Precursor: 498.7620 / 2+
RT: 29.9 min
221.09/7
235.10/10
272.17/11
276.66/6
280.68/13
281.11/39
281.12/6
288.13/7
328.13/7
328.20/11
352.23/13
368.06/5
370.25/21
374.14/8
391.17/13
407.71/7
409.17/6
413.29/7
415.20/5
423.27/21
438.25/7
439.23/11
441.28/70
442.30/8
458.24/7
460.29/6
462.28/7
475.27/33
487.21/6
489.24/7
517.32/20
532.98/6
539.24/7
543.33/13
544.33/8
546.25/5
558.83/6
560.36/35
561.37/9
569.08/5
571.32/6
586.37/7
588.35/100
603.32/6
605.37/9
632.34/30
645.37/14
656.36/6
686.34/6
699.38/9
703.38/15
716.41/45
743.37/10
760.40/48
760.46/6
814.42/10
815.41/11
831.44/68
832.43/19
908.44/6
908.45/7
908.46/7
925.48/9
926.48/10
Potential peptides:
1) AGAKLFQDF (99%)
Modified residues: none; Share of listed intensity explained: 52%; Backbone bonds with an ion: 6 of 8; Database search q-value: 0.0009; Protein's organism: Mus musculus; Neutral mass: 995.509 Da; Order not fixed by the main ion series: G2-K4
Ions assigned:
281.11	y2
409.17	y3
925.48	y8
328.20	b4
441.28	b5
588.35	b6
716.41	b7
831.44	b8
391.17	y3-H2O
908.45	y8-NH3
423.27	b5-H2O
571.32	b6-NH3
699.38	b7-NH3
814.42	b8-NH3
407.71	b8-NH3²⁺
413.29	a5
560.36	a6
370.25	int GAKL
460.29	int AKLF
926.48	y8 isotope

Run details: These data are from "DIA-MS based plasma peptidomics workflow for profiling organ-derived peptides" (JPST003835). Sample origin: Mus musculus. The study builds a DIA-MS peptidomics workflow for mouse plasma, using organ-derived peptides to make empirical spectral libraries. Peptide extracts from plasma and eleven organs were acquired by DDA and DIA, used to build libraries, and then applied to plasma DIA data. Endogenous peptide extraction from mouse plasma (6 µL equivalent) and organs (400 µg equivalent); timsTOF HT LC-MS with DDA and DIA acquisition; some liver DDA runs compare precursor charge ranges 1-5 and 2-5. The peptides were not produced by a protease digestion step. Instrument for these spectra: timsTOF HT.